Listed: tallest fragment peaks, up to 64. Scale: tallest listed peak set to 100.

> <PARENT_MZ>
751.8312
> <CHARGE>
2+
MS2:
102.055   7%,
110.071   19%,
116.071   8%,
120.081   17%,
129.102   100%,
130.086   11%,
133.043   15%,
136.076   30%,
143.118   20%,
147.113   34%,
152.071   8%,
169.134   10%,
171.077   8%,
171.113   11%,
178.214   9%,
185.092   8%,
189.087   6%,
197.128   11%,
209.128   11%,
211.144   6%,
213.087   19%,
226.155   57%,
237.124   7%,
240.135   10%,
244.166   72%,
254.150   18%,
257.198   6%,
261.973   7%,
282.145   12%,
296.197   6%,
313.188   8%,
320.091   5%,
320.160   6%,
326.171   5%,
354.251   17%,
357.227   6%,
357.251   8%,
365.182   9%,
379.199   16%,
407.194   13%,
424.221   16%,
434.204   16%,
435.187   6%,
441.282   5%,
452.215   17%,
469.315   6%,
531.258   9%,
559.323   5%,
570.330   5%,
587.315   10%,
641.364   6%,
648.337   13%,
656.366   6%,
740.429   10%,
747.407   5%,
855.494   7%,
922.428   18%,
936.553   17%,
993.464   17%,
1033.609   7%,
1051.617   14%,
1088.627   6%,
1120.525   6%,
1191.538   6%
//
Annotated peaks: none made
Top hit: no peptide assigned
Neutral mass: 1501.648 Da

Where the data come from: Sample species: Borreliella burgdorferi.